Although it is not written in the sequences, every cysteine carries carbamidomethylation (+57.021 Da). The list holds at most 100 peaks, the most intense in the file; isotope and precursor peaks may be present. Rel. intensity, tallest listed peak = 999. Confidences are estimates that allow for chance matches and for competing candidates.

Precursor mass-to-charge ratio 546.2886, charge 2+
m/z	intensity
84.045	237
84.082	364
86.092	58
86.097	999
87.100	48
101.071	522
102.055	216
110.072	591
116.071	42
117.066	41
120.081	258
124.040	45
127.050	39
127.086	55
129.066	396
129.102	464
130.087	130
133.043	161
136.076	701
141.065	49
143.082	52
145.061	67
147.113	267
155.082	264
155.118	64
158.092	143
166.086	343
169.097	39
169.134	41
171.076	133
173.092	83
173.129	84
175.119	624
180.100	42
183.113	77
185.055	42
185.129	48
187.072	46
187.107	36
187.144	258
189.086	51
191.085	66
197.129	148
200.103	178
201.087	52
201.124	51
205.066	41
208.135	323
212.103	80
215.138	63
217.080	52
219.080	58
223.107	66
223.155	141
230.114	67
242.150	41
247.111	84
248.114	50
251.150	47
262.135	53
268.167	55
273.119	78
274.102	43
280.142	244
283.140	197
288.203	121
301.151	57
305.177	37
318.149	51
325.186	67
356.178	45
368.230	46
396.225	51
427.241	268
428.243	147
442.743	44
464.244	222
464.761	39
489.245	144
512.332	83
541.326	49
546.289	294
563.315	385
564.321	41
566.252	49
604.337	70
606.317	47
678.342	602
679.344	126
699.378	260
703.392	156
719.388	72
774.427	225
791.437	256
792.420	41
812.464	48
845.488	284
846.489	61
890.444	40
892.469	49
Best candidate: AGATLDVSTTR (firm, 99%)
Modifications: none; Elemental formula: C44H78N14O18; Bonds covered: 7 of 10; Protein: Ankyrin repeat domain 10 (ANKRD10, A0ABI7WI72); Species: Felis catus
Fragment annotation:
* 86.097 = immonium L/I
* 87.100 = immonium L/I isotope
* 101.071 = a2+
* 129.066 = b2+
* 158.092 = y1-NH3+
* 175.119 = y1+
* 200.103 = b3+
* 212.103 = GAT-H2O internal
* 230.114 = GAT internal
* 283.140 = b4-H2O+
* 301.151 = b4+
* 396.225 = b5-H2O+
* 464.244 = y4+
* 546.289 = prec++
* 563.315 = y5+
* 564.321 = y5+ isotope
* 678.342 = y6+
* 679.344 = y6+ isotope
* 892.469 = y8+

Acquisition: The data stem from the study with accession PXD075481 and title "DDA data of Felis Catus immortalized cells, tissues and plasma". The material is from Felis catus. Peptides were generated by digestion with trypsin. The instrument in this experiment was Q Exactive HF; ions were fragmented by HCD.